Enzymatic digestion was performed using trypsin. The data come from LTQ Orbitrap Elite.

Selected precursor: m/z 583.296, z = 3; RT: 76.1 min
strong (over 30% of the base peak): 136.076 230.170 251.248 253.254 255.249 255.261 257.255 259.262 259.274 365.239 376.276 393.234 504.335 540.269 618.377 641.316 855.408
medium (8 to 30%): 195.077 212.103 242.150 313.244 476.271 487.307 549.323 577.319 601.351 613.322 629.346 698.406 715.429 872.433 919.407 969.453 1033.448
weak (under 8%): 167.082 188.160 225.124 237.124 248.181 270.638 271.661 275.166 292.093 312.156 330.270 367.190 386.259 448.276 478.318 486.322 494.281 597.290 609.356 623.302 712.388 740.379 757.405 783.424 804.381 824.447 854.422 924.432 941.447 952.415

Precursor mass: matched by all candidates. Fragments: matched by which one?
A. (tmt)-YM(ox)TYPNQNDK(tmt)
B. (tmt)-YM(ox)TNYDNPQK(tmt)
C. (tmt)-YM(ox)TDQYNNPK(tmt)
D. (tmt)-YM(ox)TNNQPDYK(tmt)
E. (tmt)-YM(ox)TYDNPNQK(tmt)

Best fit: E
The counts of b and y ions that match are 5 for A, 7 for B, 4 for C, 4 for D and 10 for E.

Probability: 0.99
Assignments:
ion	m/z
tag ion	230.170
y1	376.276
a1	365.239
Y immonium	136.076
y3	618.377
b5-CH4SO	855.408
y2	504.335
b1	393.234
b3	641.316
b2	540.269
y3-NH3	601.351
y2-NH3	487.307
y4	715.429
b2-CH4SO	476.271
b6-CH4SO	969.453
b3-CH4SO	577.319
b5	919.407
a3	613.322
b6	1033.448
y4-NH3	698.406
b4	804.381
b4-CH4SO	740.379
y2-H2O	486.322
b3-H2O	623.302